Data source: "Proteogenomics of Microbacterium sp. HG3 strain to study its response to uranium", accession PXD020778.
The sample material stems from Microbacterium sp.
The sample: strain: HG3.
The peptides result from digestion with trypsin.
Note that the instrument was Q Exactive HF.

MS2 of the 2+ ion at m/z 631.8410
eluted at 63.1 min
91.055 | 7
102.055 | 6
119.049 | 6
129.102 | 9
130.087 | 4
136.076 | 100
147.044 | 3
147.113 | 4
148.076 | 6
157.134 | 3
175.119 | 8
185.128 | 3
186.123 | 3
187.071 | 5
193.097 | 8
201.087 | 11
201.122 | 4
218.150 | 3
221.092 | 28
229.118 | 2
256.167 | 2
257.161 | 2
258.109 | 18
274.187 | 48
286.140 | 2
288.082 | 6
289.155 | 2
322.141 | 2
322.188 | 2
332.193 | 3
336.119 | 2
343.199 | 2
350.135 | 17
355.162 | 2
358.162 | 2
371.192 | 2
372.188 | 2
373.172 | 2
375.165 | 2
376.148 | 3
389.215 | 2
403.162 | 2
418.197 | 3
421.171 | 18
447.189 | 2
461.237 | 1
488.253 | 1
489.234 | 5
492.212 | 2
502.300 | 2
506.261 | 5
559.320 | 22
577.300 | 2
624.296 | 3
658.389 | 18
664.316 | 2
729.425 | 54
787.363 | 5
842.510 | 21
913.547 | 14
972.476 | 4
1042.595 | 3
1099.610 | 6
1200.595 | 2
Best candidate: YGEAIAVGLDVR (prob. 0.99)
Modified residues: none
Formula: C56H91N15O18
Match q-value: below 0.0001
Stretches of unproven order: none
Peak assignments:
imm. E 102.055
imm. Y 136.076
int. AI-CO 157.134
y1 175.119
int. AI 185.128
int. GE 187.071
a2 193.097
int. EA 201.087
int. LD-CO 201.122
b2 221.092
int. LD 229.118
int. AIA 256.167
y2-NH3 257.161
int. GEA 258.109
y2 274.187
int. GLD 286.140
a3 322.141
b3 350.135
int. GEAI 371.192
y3-NH3 372.188
y3 389.215
b4-H2O 403.162
b4 421.171
y4 502.300
y5 559.320
y6 658.389
y7 729.425
y8 842.510
y9 913.547
y10 1042.595
y11 1099.610
Probable second peptide in the scan: YGDDIEDLGKYYENAK, charge 3, m/z 631.62; its peaks: y1 147.113, y2 218.150, y3 332.193, b3 336.119, y4 461.237, y5 624.296, y6 787.363, y8 972.476, y10 1200.595